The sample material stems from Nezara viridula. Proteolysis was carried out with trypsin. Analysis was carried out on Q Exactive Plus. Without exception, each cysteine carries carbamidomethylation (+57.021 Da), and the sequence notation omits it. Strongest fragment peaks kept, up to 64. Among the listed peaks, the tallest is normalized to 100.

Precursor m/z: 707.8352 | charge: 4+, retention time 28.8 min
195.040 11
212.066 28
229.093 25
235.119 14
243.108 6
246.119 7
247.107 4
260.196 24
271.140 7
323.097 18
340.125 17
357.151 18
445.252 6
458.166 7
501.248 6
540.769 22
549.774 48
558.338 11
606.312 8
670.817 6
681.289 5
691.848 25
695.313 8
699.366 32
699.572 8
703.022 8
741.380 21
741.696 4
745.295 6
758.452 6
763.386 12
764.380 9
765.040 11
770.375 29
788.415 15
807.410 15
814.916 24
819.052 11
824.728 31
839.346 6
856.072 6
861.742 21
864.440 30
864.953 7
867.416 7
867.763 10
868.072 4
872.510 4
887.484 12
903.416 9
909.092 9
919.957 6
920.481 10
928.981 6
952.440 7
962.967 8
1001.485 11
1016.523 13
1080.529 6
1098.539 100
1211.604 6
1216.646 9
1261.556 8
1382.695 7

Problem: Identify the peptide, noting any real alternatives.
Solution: NNQYSDNHQVFVGNIPHTASESELK
ID confidence: 0.99

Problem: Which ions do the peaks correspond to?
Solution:
y2 +LK 260.196
y7 763.386
y9 +HT 1001.485
y9^2 501.248
y10 +P 1098.539
y10^2 549.774
y11^2 +I 606.312
y13 +GN 1382.695
y13^2 691.848
y14^2 +V 741.380
y15^2 +F 814.916
y19^3 703.022
y21^3 +SD 770.375
y22^3 +Y 824.728
y23^3 +Q 867.416
b2 +NN 229.093
b3 +Q 357.151
y10-H2O 1080.529
y10-H2O^2 540.769
y17-NH3^2 919.957
b2-NH3 212.066
b3-NH3 340.125
PH internal 235.119
NQ internal 243.108
VGN internal 271.140
Probable second peptide in the scan: QASIEVAELEAQK (2+, m/z 708.37): b7 699.366, y7 788.415, y8 887.484, y9 1016.523, y11 1216.646